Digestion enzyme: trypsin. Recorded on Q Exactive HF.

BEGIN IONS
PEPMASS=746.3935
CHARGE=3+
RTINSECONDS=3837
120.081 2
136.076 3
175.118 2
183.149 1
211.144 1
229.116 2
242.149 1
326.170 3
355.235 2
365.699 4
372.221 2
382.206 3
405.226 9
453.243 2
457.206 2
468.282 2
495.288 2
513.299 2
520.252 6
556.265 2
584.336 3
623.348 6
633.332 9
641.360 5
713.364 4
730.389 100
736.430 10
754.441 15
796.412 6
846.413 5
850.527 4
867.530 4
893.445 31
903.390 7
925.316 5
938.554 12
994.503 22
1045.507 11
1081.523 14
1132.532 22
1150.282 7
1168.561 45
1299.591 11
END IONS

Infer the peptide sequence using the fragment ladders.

The precursor sits at m/z 746.3935 with charge 3+, so the neutral mass is 2236.159 Da.

y series read C-terminus first; origin at water plus a proton (19.018):
y1 175.118: +156.100 = R
y3 405.226: +230.108 = a gap that may be E + T, or M + V (this step gives no order)
y4 520.252: +115.026 = D
y5 633.332: +113.080 = L/I
y6 730.389: +97.057 = P
y7 893.445: +163.056 = Y
y8 994.503: +101.058 = T
y9 1081.523: +87.020 = S
y10 1168.561: +87.038 = S
y11 1299.591: +131.030 = M
Taking the last y ion from MH+ leaves 937.57 = residues left unassigned

b series, N-terminal residue first, counted from a proton (1.007):
b ion 513.299: +512.292 = residues left unassigned
b ion 584.336: +71.037 = A
b ion 641.360: +57.024 = G
b ion 754.441: +113.081 = L/I
b ion 867.530: +113.089 = L/I
b ion 938.554: +71.024 = A

These singly charged ions give only part of the sequence: {512.292}AGLLAMSSTYPLD{230.108}R. I and L are not distinguished.

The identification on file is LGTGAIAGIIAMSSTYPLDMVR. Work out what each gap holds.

512.292: LGTGAI, 512.296 by calculation
230.108: MV, 230.109 by calculation
The whole peptide comes to 2236.160 Da, against 2236.159 measured.

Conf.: high
Assignments: 136.076 [immonium Y], 175.118 [y1], 183.149 [PL-CO internal], 211.144 [PL internal], 229.116 [LD internal], 242.149 [GAI internal], 326.170 [PLD internal], 365.699 [y6 2+], 382.206 [b5-H2O], 405.226 [y3], 457.206 [PLDM internal], 495.288 [b6-H2O], 513.299 [b6], 520.252 [y4], 584.336 [b7], 623.348 [b8-H2O], 633.332 [y5], 641.360 [b8], 713.364 [y6-NH3], 730.389 [y6], 736.430 [b9-H2O], 754.441 [b9], 867.530 [b10], 893.445 [y7], 938.554 [b11], 994.503 [y8], 1081.523 [y9], 1168.561 [y10], 1299.591 [y11]